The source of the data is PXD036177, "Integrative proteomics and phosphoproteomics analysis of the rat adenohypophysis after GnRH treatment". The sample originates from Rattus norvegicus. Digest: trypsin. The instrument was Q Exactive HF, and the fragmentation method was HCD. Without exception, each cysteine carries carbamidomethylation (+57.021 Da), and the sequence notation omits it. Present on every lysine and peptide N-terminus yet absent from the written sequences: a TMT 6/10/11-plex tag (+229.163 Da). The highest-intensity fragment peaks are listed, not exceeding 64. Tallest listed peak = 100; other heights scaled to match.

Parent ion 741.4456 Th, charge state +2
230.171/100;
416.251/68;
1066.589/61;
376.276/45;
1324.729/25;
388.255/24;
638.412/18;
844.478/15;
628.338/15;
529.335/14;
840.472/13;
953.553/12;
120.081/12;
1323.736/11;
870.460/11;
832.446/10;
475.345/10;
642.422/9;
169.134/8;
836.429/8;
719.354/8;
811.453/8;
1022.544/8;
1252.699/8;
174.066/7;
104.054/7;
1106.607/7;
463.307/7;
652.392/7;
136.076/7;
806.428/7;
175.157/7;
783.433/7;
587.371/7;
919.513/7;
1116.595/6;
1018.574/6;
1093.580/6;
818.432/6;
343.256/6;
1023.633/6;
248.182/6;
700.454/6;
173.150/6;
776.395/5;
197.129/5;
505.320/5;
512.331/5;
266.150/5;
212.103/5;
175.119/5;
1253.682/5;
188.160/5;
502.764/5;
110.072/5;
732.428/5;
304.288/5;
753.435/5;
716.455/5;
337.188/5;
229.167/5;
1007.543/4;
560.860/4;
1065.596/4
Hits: {"WLLSDYVK": 0.99}
Mods: only the fixed ones
Elemental formula: C66[13C]8H114N12[15N]2O17
Precursor error: +4.8 ppm
Share of listed intensity explained: 47%
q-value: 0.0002
From protein: Cleavage and polyadenylation specific factor 3 (Cpsf3, A0A8I5ZTR8)
Assignments:
136.076 → immonium Y
230.171 → whole tag
376.276 → y1+
388.255 → a1+
416.251 → b1+
475.345 → y2+
529.335 → b2+
638.412 → y3+
642.422 → b3+
753.435 → y4+
840.472 → y5+
844.478 → b5+
953.553 → y6+
1007.543 → b6+
1106.607 → b7+
Looks chimeric with: WPVSMFEK (2+), giving y2+ 505.320, y3+ 652.392, y4+ 783.433, y5+ 870.460, y7+ 1066.589